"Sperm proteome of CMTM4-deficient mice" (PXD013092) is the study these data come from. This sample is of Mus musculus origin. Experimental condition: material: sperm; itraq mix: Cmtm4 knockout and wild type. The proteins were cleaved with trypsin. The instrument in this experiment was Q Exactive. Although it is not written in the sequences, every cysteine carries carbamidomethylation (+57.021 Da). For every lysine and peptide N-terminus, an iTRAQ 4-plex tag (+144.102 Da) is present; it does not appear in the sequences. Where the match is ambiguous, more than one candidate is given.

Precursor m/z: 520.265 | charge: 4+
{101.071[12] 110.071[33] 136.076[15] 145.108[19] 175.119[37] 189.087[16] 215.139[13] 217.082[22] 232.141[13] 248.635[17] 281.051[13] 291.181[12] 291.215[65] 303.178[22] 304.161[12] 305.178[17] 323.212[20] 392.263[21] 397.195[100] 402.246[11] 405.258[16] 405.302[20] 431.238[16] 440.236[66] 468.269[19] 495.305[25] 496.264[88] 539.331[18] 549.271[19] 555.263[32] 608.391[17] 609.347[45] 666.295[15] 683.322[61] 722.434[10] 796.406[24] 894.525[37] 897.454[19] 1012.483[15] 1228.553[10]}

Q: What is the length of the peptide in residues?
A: 16 residues in total.

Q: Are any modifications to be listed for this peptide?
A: No reportable modification.

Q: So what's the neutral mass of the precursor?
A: That works out to 2077.031 Da: (m/z − 1.00728) × 4.

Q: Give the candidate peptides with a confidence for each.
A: DHVLLQSEDTIQDHQR [almost certain]

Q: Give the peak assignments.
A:
- 101.071: immonium Q
- 110.071: immonium H
- 145.108: tag ion
- 175.119: y1
- 189.087: int SE-CO
- 215.139: int TI
- 217.082: int SE
- 232.141: a1
- 248.635: b3^2
- 303.178: y2
- 305.178: b4^2
- 397.195: b2
- 440.236: y3
- 468.269: a3
- 496.264: b3
- 555.263: y4
- 609.347: b4
- 666.295: y5-NH3
- 683.322: y5
- 722.434: b5
- 796.406: y6
- 897.454: y7
- 1012.483: y8
- 1228.553: y10

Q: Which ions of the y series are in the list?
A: y1, y2, y3, y4, y5, y6, y7, y8 and y10.

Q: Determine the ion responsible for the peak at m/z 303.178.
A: The ion y2 accounts for m/z 303.178: the last 2 residues (QR), charge 1+.

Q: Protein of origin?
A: Outer dynein arm-docking complex subunit 3 (ODAD3, Q8BSN3), residues 321 to 336.